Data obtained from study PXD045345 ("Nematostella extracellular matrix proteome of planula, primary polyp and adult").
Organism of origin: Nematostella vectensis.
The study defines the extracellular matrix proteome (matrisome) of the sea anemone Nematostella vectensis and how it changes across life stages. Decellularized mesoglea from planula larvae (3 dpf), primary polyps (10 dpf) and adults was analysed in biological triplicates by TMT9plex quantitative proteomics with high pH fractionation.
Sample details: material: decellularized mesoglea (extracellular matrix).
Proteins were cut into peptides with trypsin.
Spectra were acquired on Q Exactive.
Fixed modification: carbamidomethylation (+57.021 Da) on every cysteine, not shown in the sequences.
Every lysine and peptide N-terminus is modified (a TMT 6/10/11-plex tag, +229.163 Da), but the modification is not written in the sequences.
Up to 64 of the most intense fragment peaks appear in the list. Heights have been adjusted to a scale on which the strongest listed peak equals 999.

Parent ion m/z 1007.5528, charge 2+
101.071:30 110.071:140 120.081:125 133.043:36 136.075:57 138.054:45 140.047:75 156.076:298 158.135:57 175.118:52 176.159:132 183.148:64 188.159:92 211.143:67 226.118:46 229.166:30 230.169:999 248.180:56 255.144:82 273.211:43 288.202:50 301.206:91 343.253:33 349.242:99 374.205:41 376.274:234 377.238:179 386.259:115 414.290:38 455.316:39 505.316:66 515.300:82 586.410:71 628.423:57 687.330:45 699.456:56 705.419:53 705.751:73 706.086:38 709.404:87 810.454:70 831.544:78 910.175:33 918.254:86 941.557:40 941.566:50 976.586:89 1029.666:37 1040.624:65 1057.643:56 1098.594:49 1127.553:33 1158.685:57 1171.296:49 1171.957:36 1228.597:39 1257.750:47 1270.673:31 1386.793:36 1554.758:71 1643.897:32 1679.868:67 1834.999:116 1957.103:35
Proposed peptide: AITIANQVSCPLYVVH (prob. 99%)
Modifications: only the fixed ones
Calculated monoisotopic mass: 2013.0920 Da
Mass error: -0.5 ppm
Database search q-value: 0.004
Specificity: one end was not made by the enzyme
Order taken from the database: T3-I4, N6-Q7, S9-V14
Identified fragments: tag ion at 230.17, y1 at 156.08, imm. H at 110.07, b1 at 301.21, y2 at 255.14, b8 at 1040.62, imm. Y at 136.08, b4 at 628.42, b5 at 699.46, b7 at 941.57, a1 at 273.21, b2 at 414.29, imm. C(cam) at 133.04, b10-NH3 at 1270.67, imm. Q at 101.07